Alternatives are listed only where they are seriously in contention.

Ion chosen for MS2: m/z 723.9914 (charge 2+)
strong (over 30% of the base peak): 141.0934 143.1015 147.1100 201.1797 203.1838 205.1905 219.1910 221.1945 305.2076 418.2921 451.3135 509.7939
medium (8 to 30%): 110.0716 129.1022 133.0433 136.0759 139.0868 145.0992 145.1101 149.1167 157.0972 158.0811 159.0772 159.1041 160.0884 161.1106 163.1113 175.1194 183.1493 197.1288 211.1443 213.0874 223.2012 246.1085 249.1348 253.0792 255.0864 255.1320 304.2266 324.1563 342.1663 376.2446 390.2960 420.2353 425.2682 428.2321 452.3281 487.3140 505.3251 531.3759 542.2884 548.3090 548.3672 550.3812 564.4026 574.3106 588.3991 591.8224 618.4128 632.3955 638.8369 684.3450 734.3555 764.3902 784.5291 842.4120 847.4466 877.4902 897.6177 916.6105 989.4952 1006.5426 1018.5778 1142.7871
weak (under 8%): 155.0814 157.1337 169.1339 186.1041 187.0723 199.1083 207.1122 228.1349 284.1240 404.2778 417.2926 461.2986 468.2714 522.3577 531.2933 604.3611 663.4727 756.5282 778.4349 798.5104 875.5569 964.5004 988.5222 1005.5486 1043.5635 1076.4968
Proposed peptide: [iTRAQ8plex]-LLGPVLVK[iTRAQ8plex] [tentative]; or [iTRAQ8plex]-LLGPLVVK[iTRAQ8plex] [tentative]
Different peptides fit this precursor.
Labelled peaks (best match): 418.2921 b(1), 451.3135 y(1), 531.3759 b(2), 588.3991 b(3), 390.2960 a(1), 550.3812 y(2), 916.6105 y(6), 784.5291 b(5), 897.6177 b(6), 663.4727 y(3), 756.5282 a(5)

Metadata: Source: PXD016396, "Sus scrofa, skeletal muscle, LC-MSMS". The sample derives from Sus scrofa domesticus. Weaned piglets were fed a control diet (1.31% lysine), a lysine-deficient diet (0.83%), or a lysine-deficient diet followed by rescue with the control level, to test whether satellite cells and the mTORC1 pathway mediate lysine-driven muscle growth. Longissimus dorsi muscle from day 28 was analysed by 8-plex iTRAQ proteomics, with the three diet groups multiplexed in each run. Protease: trypsin. Fragment spectra were generated by HCD and measured on Orbitrap Fusion.